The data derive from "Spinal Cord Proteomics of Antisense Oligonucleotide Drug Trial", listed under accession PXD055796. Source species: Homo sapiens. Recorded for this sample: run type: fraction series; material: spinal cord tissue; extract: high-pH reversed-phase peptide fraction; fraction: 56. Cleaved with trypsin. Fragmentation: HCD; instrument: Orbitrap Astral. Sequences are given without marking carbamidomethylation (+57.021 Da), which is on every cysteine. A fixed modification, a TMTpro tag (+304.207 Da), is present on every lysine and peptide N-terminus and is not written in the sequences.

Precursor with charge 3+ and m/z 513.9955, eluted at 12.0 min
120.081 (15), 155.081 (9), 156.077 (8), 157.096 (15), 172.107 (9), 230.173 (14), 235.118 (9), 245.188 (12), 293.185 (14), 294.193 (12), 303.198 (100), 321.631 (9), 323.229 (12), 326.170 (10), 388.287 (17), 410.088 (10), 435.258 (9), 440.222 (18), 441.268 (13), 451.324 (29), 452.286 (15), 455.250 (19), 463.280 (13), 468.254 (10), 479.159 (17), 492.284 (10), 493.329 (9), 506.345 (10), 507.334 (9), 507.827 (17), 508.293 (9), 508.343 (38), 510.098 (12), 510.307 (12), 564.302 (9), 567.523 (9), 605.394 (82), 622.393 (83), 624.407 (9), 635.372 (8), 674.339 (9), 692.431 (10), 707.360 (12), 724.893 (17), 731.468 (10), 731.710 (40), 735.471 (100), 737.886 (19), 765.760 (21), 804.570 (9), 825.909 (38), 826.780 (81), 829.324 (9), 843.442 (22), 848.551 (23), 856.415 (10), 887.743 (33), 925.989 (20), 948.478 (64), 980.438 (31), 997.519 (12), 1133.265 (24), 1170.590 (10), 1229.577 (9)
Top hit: FGLLLSPGK
Conf.: very strong
Could also be: none
Calculated monoisotopic mass: 1538.9681 Da; Error: -2.3 ppm; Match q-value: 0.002; Taxon: Homo sapiens
Ion assignments: 120.081 is immonium F; 303.198 is y3^2+; 451.324 is y1; 452.286 is b1; 507.334 is y7-18^2+; 507.827 is y7-17^2+; 508.343 is y2; 605.394 is y3; 622.393 is b3; 692.431 is y4; 735.471 is b4; 848.551 is b5